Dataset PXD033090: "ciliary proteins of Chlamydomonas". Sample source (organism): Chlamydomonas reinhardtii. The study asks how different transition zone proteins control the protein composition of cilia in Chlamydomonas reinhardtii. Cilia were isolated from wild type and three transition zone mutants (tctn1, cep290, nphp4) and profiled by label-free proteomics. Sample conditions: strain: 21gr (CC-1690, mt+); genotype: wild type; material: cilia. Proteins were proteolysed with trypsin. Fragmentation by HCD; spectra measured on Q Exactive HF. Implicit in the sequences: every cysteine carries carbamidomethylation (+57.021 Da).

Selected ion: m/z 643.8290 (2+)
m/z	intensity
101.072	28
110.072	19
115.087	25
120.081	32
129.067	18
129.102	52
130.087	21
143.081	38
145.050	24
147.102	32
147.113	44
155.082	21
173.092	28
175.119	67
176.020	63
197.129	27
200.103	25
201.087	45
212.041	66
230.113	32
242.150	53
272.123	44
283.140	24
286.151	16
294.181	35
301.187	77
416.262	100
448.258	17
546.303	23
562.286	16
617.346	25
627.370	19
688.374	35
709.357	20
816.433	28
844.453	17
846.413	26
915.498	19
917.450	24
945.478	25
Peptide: GALQAHENATFK - almost certain, 99%
Formula: C56H87N17O18
Calculated mass: 1285.6415 Da
Precursor error: +1.5 ppm
Intensity explained: 29%
Cleavages seen: 7 of 11
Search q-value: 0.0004
From protein: Flagellar associated protein (CHLRE_02g077600v5, A0A2K3E0D7)
Protein positions: 1080-1091
Protein's organism: Chlamydomonas reinhardtii
Observed mass: 1285.643 Da
Residues whose order the peaks leave open: G1-A2, E7-T10
Peak labels:
- a2, 101.07
- imm(H), 110.07
- imm(F), 120.08
- b2, 129.07
- y1-H2O, 129.10
- y1-NH3, 130.09
- y1, 147.11
- b3, 242.15
- y2, 294.18
- y4-H2O, 448.26
- y6, 709.36
- y7, 846.41
- y8, 917.45